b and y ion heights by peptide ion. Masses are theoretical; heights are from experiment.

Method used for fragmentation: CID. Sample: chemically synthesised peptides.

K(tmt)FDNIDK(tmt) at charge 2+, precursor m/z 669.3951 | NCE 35
359.718 = 3% <y(4)^2> | 376.276 = 97% <y(1)> | 490.766 = 2% <y(6)^2> | 491.303 = 14% <y(2)> | 505.334 = 13% <b(2)> | 604.387 = 8% <y(3)> | 620.361 = 87% <b(3)> | 718.430 = 73% <y(4)>
734.403 = 13% <b(4)> | 833.457 = 12% <y(5)> | 847.488 = 12% <b(5)> | 962.514 = 100% <b(6)> | 980.525 = 13% <y(6)>

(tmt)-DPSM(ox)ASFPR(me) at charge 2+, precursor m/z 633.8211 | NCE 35
189.135 = 3% <y(1)> | 286.187 = 5% <y(2)> | 345.197 = 100% <b(1)> | 433.256 = 3% <y(3)> | 442.250 = 3% <b(2)> | 461.726 = 7% <y(8)^2> | 520.288 = 5% <y(4)> | 529.282 = 5% <b(3)>
591.325 = 7% <y(5)> | 676.317 = 3% <b(4)> | 747.354 = 3% <b(5)> | 834.386 = 3% <b(6)> | 922.445 = 23% <y(8)> | 981.455 = 7% <b(7)> | 1078.508 = 1% <b(8)>

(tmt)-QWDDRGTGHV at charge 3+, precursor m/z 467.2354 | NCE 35
255.145 = 4% <y(2)> | 313.672 = 15% <y(6)^2> | 358.229 = 2% <b(1)> | 371.186 = 100% <y(7)^2> | 413.214 = 5% <y(4)> | 428.699 = 58% <y(8)^2> | 521.739 = 1% <y(9)^2> | 544.770 = 5% <b(7)^2>
573.281 = 76% <b(8)^2> | 626.337 = 1% <y(6)> | 641.810 = 66% <b(9)^2> | 659.335 = 76% <b(3)> | 774.362 = 4% <b(4)>

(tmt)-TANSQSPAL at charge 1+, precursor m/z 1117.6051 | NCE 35
331.218 = 2% <b(1)> | 402.255 = 3% <b(2)> | 516.298 = 11% <b(3)> | 602.314 = 2% <y(6)> | 603.330 = 12% <b(4)> | 731.389 = 50% <b(5)> | 787.394 = 1% <y(8)> | 818.421 = 100% <b(6)>
915.473 = 2% <b(7)> | 986.510 = 33% <b(8)>

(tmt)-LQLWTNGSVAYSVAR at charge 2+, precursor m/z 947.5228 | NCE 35
343.254 = 52% <b(1)> | 345.224 = 9% <y(3)> | 432.257 = 13% <y(4)> | 471.313 = 78% <b(2)> | 512.265 = 4% <y(10)^2> | 562.788 = 17% <y(11)^2> | 584.397 = 65% <b(3)> | 595.320 = 13% <y(5)>
655.828 = 9% <y(12)^2> | 666.357 = 35% <y(6)> | 712.370 = 13% <y(13)^2> | 765.425 = 35% <y(7)> | 770.476 = 57% <b(4)> | 776.399 = 30% <y(14)^2> | 852.457 = 26% <y(8)> | 871.524 = 35% <b(5)>
909.479 = 48% <y(9)> | 985.567 = 17% <b(6)> | 1023.522 = 52% <y(10)> | 1042.588 = 17% <b(7)> | 1124.569 = 91% <y(11)> | 1129.620 = 17% <b(8)> | 1228.689 = 17% <b(9)> | 1299.726 = 17% <b(10)>
1310.649 = 100% <y(12)> | 1423.733 = 48% <y(13)> | 1462.789 = 4% <b(11)> | 1549.821 = 17% <b(12)> | 1551.791 = 48% <y(14)> | 1719.927 = 17% <b(14)>

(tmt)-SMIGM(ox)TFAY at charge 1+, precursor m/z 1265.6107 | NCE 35
448.243 = 12% <b(2)> | 561.327 = 26% <b(3)> | 618.348 = 17% <b(4)> | 765.384 = 14% <b(5)> | 818.375 = 1% <y(7)> | 866.431 = 21% <b(6)> | 949.416 = 40% <y(8)> | 1013.500 = 50% <b(7)>
1084.537 = 100% <b(8)>